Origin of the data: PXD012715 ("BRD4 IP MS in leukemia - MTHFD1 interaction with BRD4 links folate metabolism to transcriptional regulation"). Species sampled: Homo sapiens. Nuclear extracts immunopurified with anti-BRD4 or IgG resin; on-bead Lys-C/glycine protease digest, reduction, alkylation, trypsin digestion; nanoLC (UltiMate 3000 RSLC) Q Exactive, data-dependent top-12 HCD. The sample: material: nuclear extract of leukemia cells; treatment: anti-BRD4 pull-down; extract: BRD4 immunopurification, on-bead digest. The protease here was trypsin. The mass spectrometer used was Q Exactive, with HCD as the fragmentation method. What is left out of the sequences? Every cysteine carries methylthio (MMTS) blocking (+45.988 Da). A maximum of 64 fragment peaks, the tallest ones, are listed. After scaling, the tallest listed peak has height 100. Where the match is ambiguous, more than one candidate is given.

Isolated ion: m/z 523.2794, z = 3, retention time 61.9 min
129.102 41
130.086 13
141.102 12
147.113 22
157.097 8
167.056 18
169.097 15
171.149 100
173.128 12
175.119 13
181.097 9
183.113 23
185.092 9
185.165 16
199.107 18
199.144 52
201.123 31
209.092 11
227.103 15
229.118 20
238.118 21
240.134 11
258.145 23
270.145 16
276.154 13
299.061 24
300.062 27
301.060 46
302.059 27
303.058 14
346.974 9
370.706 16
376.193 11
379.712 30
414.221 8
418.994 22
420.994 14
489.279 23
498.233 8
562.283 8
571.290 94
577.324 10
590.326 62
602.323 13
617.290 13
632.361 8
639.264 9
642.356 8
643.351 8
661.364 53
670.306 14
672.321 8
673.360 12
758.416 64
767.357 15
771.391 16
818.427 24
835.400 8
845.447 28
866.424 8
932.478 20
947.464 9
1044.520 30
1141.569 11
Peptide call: VVVEPPEGEEKVEK
How sure: near certain
Alternative assignments: none in contention
Molecular formula: C69H114N16O25; Mass error: +1.4 ppm; Intensity explained: 34%; Taxon: Homo sapiens; Precursor neutral mass: 1566.816 Da; Residues the ladder does not order: V3-E4, G8-E9, E10-V12
Fragment annotation:
mz,ion
171.15,a(2)
571.29,y(10)++
199.14,b(2)
129.10,y(1)-H2O
1044.52,y(9)
818.43,y(7)
258.15,y(2)-H2O
147.11,y(1)
670.31,int(PEGEEK)
276.15,y(2)
130.09,y(1)-NH3
1141.57,y(10)
947.46,y(8)
639.26,int(PPEGEE)
632.36,y(5)
562.28,y(10)-H2O++